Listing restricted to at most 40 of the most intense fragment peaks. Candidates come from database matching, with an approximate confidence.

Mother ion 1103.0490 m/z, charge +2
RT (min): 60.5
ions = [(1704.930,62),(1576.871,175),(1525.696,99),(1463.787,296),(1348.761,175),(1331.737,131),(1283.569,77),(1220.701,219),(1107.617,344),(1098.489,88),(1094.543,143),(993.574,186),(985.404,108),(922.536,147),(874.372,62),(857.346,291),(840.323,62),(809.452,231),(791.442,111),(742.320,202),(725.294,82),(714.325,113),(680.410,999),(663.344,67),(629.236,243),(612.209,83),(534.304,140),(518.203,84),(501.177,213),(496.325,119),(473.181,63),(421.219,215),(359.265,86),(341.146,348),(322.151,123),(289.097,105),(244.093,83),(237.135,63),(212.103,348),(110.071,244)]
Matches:
#1 PNEC[Carbamidomethyl]QLDQLNALEPSHVLK (high)
Mods: carbamidomethylation on C4; Calculated monoisotopic mass: 2204.0896 Da; Mass error: -2.8 ppm; Neutral mass: 2204.083 Da; Peptide ends: one end was not made by the enzyme; Residues whose order the peaks leave open: P1-N2, P14-S15, V17-K19
Interpreted peaks:
359.27: y3
496.33: y4
680.41: y6
809.45: y7
922.54: y8
993.57: y9
1107.62: y10
1220.70: y11
1348.76: y12
1463.79: y13
1576.87: y14
1704.93: y15
212.10: b2
341.15: b3
501.18: b4
629.24: b5
742.32: b6
857.35: b7
985.40: b8
1098.49: b9
1283.57: b11
1525.70: b13
791.44: y7-H2O
1331.74: y12-NH3
612.21: b5-NH3
725.29: b6-NH3
840.32: b7-NH3
473.18: a4
714.33: a6
1094.54: precursor-NH3++
237.14: int. HV
244.09: int. NE
289.10: int. C[Carbamidomethyl]Q
322.15: int. PSH
421.22: int. PSHV
534.30: int. PSHVL
110.07: immonium H

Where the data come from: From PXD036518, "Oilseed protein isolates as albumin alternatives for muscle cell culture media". For digestion, trypsin was used. Instrument = Orbitrap Exploris 480; fragmentation = HCD.